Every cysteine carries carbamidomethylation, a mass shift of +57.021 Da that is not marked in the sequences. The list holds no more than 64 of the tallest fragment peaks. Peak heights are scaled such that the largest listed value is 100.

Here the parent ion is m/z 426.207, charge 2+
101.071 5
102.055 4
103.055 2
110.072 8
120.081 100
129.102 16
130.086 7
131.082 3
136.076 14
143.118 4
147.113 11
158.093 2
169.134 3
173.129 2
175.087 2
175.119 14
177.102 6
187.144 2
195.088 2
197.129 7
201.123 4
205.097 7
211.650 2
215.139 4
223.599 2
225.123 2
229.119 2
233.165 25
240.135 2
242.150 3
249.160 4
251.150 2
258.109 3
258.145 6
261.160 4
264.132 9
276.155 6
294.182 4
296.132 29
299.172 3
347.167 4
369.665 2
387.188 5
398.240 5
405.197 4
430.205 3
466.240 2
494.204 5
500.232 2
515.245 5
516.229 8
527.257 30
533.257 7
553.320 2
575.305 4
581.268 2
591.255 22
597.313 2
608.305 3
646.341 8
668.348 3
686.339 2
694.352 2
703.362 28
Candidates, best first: {"IFPM[+15.9949]GDR": "80%", "none of these": "20%"}
Observed mass: 850.399 Da
Interpreted peaks: 175.119 (y1) | 347.167 (y3) | 494.204 (y4) | 591.255 (y5) | 296.132 (y5++) | 369.665 (y6++) | 261.160 (b2) | 158.093 (y1-NH3) | 430.205 (y4-CH4SO) | 527.257 (y5-CH4SO) | 264.132 (y5-CH4SO++) | 233.165 (a2) | 120.081 (immonium F)

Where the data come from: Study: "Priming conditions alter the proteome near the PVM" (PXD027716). Species of origin: Mus musculus. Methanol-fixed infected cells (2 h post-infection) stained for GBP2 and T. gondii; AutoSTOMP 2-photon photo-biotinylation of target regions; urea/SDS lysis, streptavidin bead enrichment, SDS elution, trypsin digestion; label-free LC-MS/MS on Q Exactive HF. Recorded for this sample: strain: T. gondii ME49 expressing GFP and luciferase; material: bone marrow-derived dendritic cells; treatment: Toxoplasma gondii infection; time: 2 h post-infection. Proteins were digested with trypsin. Note that the data were acquired on Q Exactive HF with HCD fragmentation.